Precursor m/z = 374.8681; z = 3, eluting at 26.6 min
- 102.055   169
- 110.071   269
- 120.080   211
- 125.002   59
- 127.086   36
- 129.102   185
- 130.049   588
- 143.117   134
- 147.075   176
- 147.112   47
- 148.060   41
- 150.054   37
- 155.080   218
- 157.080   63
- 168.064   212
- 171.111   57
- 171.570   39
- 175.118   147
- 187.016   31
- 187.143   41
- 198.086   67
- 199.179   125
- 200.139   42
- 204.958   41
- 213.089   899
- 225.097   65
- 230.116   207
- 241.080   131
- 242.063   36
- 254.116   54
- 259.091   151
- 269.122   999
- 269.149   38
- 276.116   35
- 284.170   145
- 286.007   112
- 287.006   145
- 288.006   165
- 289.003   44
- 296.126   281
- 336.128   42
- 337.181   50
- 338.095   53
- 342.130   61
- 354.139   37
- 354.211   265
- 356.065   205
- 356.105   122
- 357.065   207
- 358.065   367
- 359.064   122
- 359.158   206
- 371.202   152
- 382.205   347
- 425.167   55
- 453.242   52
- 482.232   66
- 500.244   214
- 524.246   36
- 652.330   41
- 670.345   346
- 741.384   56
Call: (+26)-AGNLAGLESHK
Confidence: 90%
Mods: an acetaldehyde adduct on the N-terminus | Precursor error: -0.4 ppm | Bonds covered: 8 of 10 | Protein's organism: Vibrio cholerae | Residues whose order the peaks leave open: A1-G2, G6-L7
Identified fragments: y1 147.112, y2 284.170, y3 371.202, y4 500.244, y6 670.345, y7 741.384, b2 155.080, b3 269.122, b4 382.205, b5 453.242, y1-18 129.102, y4-18 482.232, a2 127.086, a4 354.211, int ESH-18 336.128, int ESH 354.139, imm(E) 102.055, imm(H) 110.071

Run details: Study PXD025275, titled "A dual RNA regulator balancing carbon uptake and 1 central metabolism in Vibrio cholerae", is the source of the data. Species of origin: Vibrio cholerae O1 biovar El Tor str. N16961. The proteins underwent trypsin digestion. Fragmentation was carried out by HCD, with Q Exactive Plus as the instrument.